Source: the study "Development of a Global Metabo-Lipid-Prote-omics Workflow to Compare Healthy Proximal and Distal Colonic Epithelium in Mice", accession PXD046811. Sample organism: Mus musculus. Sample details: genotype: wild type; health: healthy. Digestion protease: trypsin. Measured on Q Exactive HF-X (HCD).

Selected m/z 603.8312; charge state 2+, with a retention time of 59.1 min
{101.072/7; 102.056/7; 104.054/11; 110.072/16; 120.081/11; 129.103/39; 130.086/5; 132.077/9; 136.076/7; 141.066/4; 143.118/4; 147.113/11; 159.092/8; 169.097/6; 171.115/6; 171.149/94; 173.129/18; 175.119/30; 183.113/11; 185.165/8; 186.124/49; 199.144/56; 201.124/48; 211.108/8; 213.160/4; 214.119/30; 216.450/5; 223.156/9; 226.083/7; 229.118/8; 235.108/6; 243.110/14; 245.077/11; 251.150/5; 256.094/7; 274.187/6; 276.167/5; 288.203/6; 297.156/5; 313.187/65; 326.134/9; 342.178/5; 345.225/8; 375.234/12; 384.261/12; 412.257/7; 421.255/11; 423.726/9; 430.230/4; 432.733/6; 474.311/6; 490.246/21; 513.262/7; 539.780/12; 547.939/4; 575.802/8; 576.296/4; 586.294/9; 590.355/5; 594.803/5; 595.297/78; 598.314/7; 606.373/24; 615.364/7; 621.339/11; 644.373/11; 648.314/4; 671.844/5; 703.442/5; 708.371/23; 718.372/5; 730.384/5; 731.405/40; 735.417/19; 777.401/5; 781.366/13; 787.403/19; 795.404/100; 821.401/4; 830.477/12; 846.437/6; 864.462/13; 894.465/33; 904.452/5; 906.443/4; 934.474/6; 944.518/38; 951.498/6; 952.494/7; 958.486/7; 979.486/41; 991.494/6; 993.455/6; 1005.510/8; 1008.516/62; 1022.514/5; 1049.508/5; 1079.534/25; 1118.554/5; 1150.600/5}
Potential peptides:
- VVNVSSM(+15.99)VSLR, probability 0.99
Mods: oxidation on M7; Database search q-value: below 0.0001; Protein's organism: Mus musculus; Neutral mass: 1205.648 Da
Annotated peaks: 104.054 is imm(M); 171.149 is a2; 175.119 is y1; 199.144 is b2; 288.203 is y2; 313.187 is b3; 375.234 is y3; 384.261 is a4; 412.257 is b4; 621.339 is y5; 644.373 is y6-CH4SO; 708.371 is y6; 731.405 is y7-CH4SO; 777.401 is y7-H2O; 795.404 is y7; 830.477 is y8-CH4SO; 894.465 is y8; 944.518 is y9-CH4SO; 991.494 is y9-NH3; 1008.516 is y9